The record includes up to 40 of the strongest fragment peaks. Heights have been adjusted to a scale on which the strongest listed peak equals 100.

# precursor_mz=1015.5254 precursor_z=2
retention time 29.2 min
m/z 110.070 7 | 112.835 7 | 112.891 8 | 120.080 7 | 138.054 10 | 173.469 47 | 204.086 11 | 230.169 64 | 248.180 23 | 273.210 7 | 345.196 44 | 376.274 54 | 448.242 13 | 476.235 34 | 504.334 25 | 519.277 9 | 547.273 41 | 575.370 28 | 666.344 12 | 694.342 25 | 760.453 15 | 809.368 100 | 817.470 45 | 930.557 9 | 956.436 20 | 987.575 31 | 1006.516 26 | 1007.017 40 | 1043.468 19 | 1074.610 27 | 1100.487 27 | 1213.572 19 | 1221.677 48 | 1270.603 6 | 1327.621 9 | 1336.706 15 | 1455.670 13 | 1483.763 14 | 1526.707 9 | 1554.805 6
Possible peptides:
1. [TMT6plex]-DMAFDFSGLGGQAQK[TMT6plex] 99%
Calculated mass: 2029.0345 Da | Precursor error: +0.9 ppm | Intensity explained: 88% | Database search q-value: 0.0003 | From protein: N(6)-L-threonylcarbamoyladenine synthase (CTHT_0059790, G0SEV0) | Species: Chaetomium thermophilum | Precursor neutral mass: 2029.036 Da
Identified fragments: immonium F = 120.080 | whole tag = 230.169 | b1 = 345.196 | y1 = 376.274 | a2 = 448.242 | b2 = 476.235 | y2 = 504.334 | a3 = 519.277 | b3 = 547.273 | y3 = 575.370 | a4 = 666.344 | b4 = 694.342 | y5 = 760.453 | b5 = 809.368 | y6 = 817.470 | y7 = 930.557 | b6 = 956.436 | y8 = 987.575 | precursor-H2O++ = 1006.516 | precursor-NH3++ = 1007.017 | b7 = 1043.468 | y9 = 1074.610 | b8 = 1100.487 | b9 = 1213.572 | y10 = 1221.677 | b10 = 1270.603 | b11 = 1327.621 | y11 = 1336.706 | b12 = 1455.670 | y12 = 1483.763 | b13 = 1526.707 | y13 = 1554.805

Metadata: The sample was prepared from Thermochaetoides thermophila. Recorded for this sample: strain: CGMCC 3.17990; material: mycelium; medium: CCM medium; time: 3 days growth; temperature: 30, 50 and 55 °C mixed in one TMT set; fraction: 7. Proteolysis: trypsin. Measured on Q Exactive Plus (HCD).